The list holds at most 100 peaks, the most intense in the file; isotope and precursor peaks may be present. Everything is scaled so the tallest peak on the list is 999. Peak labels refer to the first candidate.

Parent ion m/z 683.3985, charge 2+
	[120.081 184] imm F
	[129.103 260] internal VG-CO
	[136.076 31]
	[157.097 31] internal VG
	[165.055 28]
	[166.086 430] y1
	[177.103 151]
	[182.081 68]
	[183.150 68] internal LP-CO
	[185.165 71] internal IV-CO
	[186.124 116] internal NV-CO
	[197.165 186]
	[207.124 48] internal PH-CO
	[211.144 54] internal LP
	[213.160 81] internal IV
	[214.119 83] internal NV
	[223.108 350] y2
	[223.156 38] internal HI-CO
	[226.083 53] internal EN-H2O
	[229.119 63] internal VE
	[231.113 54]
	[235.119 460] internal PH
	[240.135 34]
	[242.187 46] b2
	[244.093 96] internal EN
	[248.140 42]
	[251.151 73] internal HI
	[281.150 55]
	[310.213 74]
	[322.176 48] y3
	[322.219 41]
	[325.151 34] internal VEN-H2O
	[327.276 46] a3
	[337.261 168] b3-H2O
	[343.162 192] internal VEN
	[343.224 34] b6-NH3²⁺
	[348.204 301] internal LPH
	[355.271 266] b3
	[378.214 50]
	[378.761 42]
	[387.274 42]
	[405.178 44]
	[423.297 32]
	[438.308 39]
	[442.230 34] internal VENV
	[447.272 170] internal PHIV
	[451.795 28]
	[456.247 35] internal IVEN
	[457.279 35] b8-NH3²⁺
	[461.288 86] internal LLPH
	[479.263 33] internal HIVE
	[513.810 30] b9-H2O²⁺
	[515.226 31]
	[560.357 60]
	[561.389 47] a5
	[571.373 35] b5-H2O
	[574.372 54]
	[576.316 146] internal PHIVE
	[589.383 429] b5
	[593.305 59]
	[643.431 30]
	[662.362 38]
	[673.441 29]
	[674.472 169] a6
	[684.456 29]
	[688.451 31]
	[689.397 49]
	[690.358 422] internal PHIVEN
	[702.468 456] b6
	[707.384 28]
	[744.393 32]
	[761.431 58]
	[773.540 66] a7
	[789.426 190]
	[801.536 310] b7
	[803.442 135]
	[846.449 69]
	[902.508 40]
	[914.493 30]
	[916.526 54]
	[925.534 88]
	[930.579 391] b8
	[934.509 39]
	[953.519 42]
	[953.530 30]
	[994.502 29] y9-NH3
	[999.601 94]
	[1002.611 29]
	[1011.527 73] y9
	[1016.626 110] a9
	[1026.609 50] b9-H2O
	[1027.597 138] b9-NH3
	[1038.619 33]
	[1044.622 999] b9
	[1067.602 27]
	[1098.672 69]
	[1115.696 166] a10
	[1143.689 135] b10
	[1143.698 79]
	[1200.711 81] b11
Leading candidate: KLLPHIVENVGF
Estimated probability: 0.99
PTMs: none
Molecular formula: C65H104N16O16
Calculated mass: 1364.7816 Da
Mass error: +0.6 ppm
Backbone bonds with an ion: 9 of 11
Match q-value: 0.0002
Species: Caenorhabditis elegans
Precursor neutral mass: 1364.782 Da
Order taken from the database: K1-L2, P4-H5

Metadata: Biological source: Caenorhabditis elegans. Meiotic nuclei isolated from young adults; anti-HA immunoprecipitation of SYP-4::HA, SDS-PAGE, in-gel trypsin or chymotrypsin digestion; nanoLC C18 (HSS T3) coupled to Orbitrap Fusion Lumos, positive mode, data-dependent MS/MS; Mascot search with phospho (STY). Recorded for this sample: strain: syp-4::ha(ie29); gfp::cosa-1(meIs8); genotype: HA-tagged SYP-4, GFP-tagged COSA-1; material: meiotic nuclei from germline; time: young adult (48 hours after L1); medium: peptone-enriched nematode growth medium with E. coli OP50; treatment: bait: anti-HA antibody (SYP-4::HA); extract: anti-HA immunoprecipitation, in-gel digestion. Protease for the digest: chymotrypsin.